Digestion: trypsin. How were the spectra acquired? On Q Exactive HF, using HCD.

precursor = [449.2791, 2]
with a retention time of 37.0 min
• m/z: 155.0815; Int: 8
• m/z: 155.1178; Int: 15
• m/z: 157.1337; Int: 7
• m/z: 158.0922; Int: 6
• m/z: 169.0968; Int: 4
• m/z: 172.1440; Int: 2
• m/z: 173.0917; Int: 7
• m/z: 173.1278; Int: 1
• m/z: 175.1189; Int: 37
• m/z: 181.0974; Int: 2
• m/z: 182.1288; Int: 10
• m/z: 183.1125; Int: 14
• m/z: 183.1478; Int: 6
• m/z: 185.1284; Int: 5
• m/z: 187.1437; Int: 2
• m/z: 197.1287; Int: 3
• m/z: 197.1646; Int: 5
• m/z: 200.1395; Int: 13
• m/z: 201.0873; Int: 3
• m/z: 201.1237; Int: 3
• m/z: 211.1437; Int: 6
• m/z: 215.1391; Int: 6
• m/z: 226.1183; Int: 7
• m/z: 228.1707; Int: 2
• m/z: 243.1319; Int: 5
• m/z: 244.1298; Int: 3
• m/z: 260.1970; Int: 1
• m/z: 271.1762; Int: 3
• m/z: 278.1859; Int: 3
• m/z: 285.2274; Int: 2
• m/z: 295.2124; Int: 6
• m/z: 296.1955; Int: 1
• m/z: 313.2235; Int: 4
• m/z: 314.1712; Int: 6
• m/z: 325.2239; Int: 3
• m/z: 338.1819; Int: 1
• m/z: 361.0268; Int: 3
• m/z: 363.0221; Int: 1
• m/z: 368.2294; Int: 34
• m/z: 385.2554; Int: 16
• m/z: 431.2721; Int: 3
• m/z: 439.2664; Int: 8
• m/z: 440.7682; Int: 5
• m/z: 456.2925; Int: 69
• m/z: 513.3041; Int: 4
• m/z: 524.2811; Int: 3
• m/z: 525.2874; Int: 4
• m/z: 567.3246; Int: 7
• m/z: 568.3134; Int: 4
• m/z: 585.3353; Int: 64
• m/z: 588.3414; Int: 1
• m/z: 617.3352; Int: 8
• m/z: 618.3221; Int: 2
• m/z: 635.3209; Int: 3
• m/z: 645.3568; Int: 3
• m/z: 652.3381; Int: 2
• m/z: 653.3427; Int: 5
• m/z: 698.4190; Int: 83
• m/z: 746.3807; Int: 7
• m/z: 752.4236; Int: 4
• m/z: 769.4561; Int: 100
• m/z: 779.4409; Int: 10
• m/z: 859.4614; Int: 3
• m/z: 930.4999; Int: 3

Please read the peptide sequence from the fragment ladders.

The 2+ precursor at m/z 449.2791 corresponds to a neutral mass of 896.544 Da.

Reading from the C-terminal end, the y series starts at water plus a proton (19.018):
y1 175.1189: +156.1011 = R
y3 385.2554: +210.1365 = possibly L/I + P
y4 456.2925: +71.0371 = A
y5 585.3353: +129.0428 = E
y6 698.4190: +113.0837 = L/I
y7 769.4561: +71.0371 = A
Whole peptide (MH+) minus the last y ion: 128.09 = K

b series, read from the N-terminus, beginning at a proton (1.007):
b2 200.1395: +199.1322 = possibly A + K
b3 313.2235: +113.0840 = L/I
b5 513.3041: +200.0806 = possibly A + E
MH+ minus water minus the last b ion: 366.24 = a gap that this step does not resolve

Reading, N- to C-terminus: KALEA(210.1365 Da)R (unresolved stretches are given as masses). Mass does not tell L from I, so L stands for either.

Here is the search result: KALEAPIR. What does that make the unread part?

- PI: calculated 210.137, observed 210.1365
Its calculated mass is 896.544 Da, and the precursor gives 896.544.

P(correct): 99%
Peak labels: 157.1337 int(AL-CO), 158.0922 y(1)-NH3, 169.0968 int(AP), 172.1440 a(2), 173.0917 int(EA-CO), 175.1189 y(1), 182.1288 b(2)-H2O, 183.1125 b(2)-NH3, 183.1478 int(PI-CO), 185.1284 int(AL), 200.1395 b(2), 201.0873 int(EA), 211.1437 int(PI), 215.1391 int(LE-CO), 243.1319 int(LE), 271.1762 y(2)-NH3, 285.2274 a(3), 295.2124 b(3)-H2O, 296.1955 b(3)-NH3, 313.2235 b(3), 314.1712 int(ALE), 368.2294 y(3)-NH3, 385.2554 y(3), 439.2664 y(4)-NH3, 440.7682 prec-NH3^2, 456.2925 y(4), 513.3041 b(5), 567.3246 y(5)-H2O, 568.3134 y(5)-NH3, 585.3353 y(5), 698.4190 y(6), 752.4236 y(7)-NH3, 769.4561 y(7)